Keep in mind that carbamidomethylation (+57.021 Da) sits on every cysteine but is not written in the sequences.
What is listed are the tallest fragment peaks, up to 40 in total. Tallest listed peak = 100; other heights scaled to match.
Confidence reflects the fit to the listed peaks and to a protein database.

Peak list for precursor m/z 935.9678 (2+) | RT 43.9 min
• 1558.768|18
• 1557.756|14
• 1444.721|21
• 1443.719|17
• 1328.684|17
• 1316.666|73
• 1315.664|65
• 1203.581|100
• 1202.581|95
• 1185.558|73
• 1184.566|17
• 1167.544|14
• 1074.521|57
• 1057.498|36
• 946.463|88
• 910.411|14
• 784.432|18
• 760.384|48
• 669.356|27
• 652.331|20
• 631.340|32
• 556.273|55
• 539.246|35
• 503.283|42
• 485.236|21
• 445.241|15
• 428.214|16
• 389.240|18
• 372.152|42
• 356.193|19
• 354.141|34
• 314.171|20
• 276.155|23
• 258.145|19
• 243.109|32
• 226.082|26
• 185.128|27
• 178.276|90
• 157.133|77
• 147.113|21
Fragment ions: {"y1": 147.11, "y2": 276.16, "y3": 389.24, "y4": 503.28, "y5": 631.34, "y6": 760.38, "y7": 946.46, "y8": 1074.52, "y9": 1202.58, "y10": 1315.66, "y11": 1443.72, "y12": 1557.76, "b2": 185.13, "b3": 314.17, "b4": 428.21, "b5": 556.27, "b6": 669.36, "y2-H2O": 258.15, "y8-NH3": 1057.50, "y9-H2O": 1184.57, "y9-NH3": 1185.56, "b5-NH3": 539.25, "b6-NH3": 652.33, "a2": 157.13, "NQ internal": 243.11, "ENQ-H2O internal": 354.14, "NQI internal": 356.19, "ENQ internal": 372.15, "IENQ internal": 485.24, "y9 13C": 1203.58, "y10 13C": 1316.67, "y11 13C": 1444.72, "y12 13C": 1558.77}
Candidate: AIENQIQQWEQNLEK - 0.99
Monoisotopic mass: 1869.9221 Da
Error: -0.6 ppm
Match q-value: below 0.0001
Organism: Homo sapiens
Precursor neutral mass: 1869.921 Da
Residues the ladder does not order: A1-I2

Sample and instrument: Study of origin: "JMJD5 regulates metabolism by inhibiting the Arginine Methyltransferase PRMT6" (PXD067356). Species in the dataset: Homo sapiens and Mus musculus. PAC digest on HILIC beads (KingFisher) with trypsin; nanoLC on 25 cm Aurora C18 column, 70 min gradient; Orbitrap Fusion Lumos, DIA mode (45 windows). Conditions of this sample: genotype: JMJD5 catalytically dead mutant. Peptides were generated by digestion with trypsin. Instrument and fragmentation method: Orbitrap Fusion Lumos, HCD.